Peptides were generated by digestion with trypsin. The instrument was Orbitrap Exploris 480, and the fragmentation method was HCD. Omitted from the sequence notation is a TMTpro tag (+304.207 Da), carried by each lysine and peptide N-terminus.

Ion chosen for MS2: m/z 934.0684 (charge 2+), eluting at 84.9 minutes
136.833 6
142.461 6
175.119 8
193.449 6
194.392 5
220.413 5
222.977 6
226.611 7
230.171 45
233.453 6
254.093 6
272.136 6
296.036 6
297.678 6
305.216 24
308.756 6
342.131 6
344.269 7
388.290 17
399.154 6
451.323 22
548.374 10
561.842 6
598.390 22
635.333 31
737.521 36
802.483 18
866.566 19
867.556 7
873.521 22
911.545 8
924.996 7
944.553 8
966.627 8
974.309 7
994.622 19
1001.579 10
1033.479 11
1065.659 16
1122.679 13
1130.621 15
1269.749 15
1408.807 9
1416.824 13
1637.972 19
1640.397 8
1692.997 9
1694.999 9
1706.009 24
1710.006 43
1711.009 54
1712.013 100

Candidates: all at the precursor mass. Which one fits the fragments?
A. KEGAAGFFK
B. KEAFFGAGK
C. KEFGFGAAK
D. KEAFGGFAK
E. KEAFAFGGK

KEGAAGFFK, labeled A. How many b and y ions does each candidate match? 15 for A, 6 for B, 6 for C, 6 for D and 6 for E.

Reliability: very high
Interpreted peaks:
- b1, 737.521
- cleaved tag, 305.216
- y1, 451.323
- y2, 598.390
- y5, 873.521
- b4, 994.622
- b2, 866.566
- y4, 802.483
- b5, 1065.659
- b7, 1269.749
- y8, 1130.621
- b6, 1122.679
- b8, 1416.824
- y7, 1001.579
- y6, 944.553
- a4, 966.627
- b6++, 561.842